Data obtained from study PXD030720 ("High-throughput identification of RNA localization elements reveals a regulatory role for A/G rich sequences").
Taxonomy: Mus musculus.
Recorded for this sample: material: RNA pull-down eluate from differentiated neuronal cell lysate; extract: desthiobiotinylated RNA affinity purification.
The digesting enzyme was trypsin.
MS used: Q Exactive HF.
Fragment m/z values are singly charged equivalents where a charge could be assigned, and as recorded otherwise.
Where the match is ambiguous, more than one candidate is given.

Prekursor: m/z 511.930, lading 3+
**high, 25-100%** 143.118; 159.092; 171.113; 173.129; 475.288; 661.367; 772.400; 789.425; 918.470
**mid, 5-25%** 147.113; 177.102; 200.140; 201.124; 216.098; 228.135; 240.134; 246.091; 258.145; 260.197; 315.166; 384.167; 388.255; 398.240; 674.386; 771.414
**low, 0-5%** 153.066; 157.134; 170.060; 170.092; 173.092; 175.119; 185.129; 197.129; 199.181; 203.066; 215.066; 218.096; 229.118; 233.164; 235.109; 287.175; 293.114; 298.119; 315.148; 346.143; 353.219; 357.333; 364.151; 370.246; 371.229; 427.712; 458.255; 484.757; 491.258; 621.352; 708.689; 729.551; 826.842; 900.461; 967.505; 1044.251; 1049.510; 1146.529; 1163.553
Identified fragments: a2 at 143.118 | y5 at 661.367 | int IS-CO at 173.129 | y4 at 475.288 | y6 at 789.425 | y6-NH3 at 772.400 | imm. W at 159.092 | b2 at 171.113 | y7 at 918.470 | y2 at 260.197 | int SQ at 216.098 | int IS at 201.124 | y1 at 147.113 | int SLN at 315.166 | int LN-CO at 200.140 | y3 at 388.255 | y6-H2O at 771.414 | b3 at 258.145 | int LN at 228.135 | int NM at 246.091 | b3-H2O at 240.134 | y8 at 1049.510 | b4 at 371.229 | b4-H2O at 353.219 | y9 at 1163.553 | int NM-CO at 218.096 | b10 at 1146.529 | y7-H2O at 900.461 | y3-H2O at 370.246
Sequence: GISLNMEQWSQLK
Conf.: 99%
Modified residues: none | Elemental formula: C67H108N18O21S | Monoisotopic mass: 1532.7657 Da | Intensity explained: 82% | Bond coverage: 11 of 12 | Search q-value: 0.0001 | Protein match: Activated RNA polymerase II transcriptional coactivator p15 (Sub1, P11031) | Taxon: Mus musculus